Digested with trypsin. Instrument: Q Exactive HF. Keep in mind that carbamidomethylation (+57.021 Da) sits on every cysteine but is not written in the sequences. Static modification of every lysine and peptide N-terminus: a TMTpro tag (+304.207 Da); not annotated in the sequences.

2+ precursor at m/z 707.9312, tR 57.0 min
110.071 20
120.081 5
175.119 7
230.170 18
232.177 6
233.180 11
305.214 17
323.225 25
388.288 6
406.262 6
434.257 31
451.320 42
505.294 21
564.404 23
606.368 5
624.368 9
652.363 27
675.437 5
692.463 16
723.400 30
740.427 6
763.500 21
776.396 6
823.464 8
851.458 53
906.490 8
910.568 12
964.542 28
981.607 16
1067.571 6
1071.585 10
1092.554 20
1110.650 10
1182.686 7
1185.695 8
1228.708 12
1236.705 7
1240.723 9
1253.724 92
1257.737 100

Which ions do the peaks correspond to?
imm. F at 120.081, whole tag at 305.214, a1+ at 406.262, b1+ at 434.257, y1+ at 451.320, b2+ at 505.294, y2+ at 564.404, a3+ at 624.368, b3+ at 652.363, y3-NH3+ at 675.437, y3+ at 692.463, b4+ at 723.400, y4+ at 763.500, a5+ at 823.464, b5+ at 851.458, y5+ at 910.568, b6+ at 964.542, y6+ at 981.607

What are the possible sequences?
* EAFAQIK, probability 0.99